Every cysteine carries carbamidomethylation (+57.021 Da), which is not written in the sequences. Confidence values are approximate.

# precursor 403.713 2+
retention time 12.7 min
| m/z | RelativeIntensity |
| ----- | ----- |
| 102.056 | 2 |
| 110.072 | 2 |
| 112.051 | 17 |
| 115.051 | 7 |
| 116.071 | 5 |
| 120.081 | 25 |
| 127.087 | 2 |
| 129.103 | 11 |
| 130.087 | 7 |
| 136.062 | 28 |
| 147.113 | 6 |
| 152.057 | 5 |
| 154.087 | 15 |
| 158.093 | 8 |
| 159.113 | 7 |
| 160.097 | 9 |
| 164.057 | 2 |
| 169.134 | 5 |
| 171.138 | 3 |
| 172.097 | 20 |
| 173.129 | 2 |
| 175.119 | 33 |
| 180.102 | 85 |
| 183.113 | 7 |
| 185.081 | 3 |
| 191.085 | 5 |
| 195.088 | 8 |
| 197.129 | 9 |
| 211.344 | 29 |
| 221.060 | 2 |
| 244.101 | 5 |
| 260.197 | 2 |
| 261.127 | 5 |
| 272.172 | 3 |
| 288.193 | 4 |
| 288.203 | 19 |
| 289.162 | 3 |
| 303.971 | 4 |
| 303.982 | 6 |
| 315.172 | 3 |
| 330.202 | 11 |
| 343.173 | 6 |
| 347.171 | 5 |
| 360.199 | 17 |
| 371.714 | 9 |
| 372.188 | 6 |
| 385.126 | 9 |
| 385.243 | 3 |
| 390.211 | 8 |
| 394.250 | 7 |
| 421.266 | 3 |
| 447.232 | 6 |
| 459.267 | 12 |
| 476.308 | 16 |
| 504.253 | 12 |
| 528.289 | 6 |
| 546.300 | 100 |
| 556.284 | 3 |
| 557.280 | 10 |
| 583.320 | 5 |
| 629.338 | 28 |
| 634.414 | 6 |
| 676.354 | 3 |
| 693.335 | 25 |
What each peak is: 175.119 -> y1 +R, 289.162 -> y2 +N, 360.199 -> y3 +A, 459.267 -> y4 +V, 546.300 -> y5 +S, 693.335 -> y6 +M(ox), 347.171 -> y6(2+), 261.127 -> b2 +IM(ox), 447.232 -> b4 +SV, 158.093 -> y1-NH3, 343.173 -> y3-NH3, 528.289 -> y5-H2O, 629.338 -> y6-CH4SO, 315.172 -> y6-CH4SO(2+), 197.129 -> b2-CH4SO, 371.714 -> precursor-CH4SO(2+), 372.188 -> int. SVAN
Sequence: IM(ox)SVANR, probability 0.99
PTMs: oxidation on M2; Formula: C32H59N11O11S; Calculated monoisotopic mass: 805.4116 Da; Share of listed intensity explained: 38%; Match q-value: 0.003; Protein's organism: Mus musculus; Neutral mass: 805.411 Da; Stretches of unproven order: none

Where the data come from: Organism of origin: Mus musculus. Recorded for this sample: material: brain hemisphere dissociated cells; genotype: wild type (R6/2 littermate); treatment: UV cross-linked (254 nm); extract: oligo(dT) pull-down of RNA-bound peptides; method: Q Exactive HF, C18 nanoLC, DDA. Peptides were produced with trypsin as the protease. Tandem mass spectra were obtained by HCD.